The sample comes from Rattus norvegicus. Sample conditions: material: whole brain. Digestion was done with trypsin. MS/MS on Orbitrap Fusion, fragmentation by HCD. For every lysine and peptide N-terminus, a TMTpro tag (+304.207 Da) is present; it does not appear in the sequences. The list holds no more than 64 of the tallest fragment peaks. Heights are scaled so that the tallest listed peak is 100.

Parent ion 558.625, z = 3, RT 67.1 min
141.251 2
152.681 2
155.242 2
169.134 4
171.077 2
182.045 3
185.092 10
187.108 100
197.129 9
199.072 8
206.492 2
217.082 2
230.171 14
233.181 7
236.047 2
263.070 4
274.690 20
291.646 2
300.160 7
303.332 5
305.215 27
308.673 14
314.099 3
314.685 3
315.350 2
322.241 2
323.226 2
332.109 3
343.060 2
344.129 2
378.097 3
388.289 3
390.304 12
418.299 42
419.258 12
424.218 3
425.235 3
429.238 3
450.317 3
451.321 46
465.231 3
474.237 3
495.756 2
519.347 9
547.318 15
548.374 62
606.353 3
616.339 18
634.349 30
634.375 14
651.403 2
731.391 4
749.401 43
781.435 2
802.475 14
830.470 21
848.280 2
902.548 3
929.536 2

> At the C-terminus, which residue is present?
Lysine (K).

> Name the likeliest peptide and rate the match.
ITDDM(ox)DDPK [confident, 99%]

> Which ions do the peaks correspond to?
274.690  y2++
305.215  cleaved tag
314.099  internal TDD-H2O
332.109  internal TDD
378.097  internal DDM(ox)
390.304  a1+
418.299  b1+
451.321  y1+
519.347  b2+
548.374  y2+
634.375  b3+
731.391  b4-H2O+
749.401  b4+